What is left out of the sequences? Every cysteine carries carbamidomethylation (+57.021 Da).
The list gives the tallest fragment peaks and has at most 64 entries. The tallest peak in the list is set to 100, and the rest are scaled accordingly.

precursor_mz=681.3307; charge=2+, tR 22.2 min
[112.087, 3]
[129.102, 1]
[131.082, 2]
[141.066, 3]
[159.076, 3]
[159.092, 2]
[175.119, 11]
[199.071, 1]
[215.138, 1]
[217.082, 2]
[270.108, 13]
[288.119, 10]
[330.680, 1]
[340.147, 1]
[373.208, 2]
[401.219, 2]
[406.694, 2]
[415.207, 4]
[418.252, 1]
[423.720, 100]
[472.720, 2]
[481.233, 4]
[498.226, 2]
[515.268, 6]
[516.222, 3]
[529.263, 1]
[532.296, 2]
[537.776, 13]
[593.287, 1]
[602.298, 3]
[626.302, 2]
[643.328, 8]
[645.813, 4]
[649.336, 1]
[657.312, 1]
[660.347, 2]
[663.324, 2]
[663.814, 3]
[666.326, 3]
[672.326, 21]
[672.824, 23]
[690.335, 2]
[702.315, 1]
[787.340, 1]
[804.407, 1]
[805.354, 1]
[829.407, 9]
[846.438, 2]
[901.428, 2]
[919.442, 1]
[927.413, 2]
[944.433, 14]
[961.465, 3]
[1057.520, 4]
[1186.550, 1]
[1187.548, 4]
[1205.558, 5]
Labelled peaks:
y1 +R: 175.119
y3 +SR: 418.252
y4 +N: 532.296
y5 +Q: 660.347
y5++: 330.680
y6 +W: 846.438
y6++: 423.720
y7 +D: 961.465
y7++: 481.233
y8++ +I: 537.776
y9++ +E: 602.298
y10++ +S: 645.813
b2 +AS: 159.076
b3 +E: 288.119
b6 +IDW: 702.315
b10: 1187.548
y4-NH3: 515.268
y5-NH3: 643.328
y6-NH3: 829.407
y6-NH3++: 415.207
y7-NH3: 944.433
y7-NH3++: 472.720
y8-NH3: 1057.520
y8-NH3++: 529.263
y9-NH3: 1186.550
y9-H2O++: 593.287
b2-H2O: 141.066
b3-H2O: 270.108
a2: 131.082
prec-H2O++: 672.326
prec-NH3++: 672.824
int. SE-H2O: 199.071
int. SE: 217.082
int. WQNS: 516.222
imm R-NH3: 112.087
imm W: 159.092
Potential peptides:
- ASEIDWQNSRR | almost certain
Elemental formula: C56H88N20O20 | Calculated mass: 1360.6484 Da | Precursor error: -1.1 ppm | Cleavages seen: 9 of 10 | Order not shown by the fragments: S9-R10

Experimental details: Precursor fragmentation: HCD. The sample consists of synthetic peptides.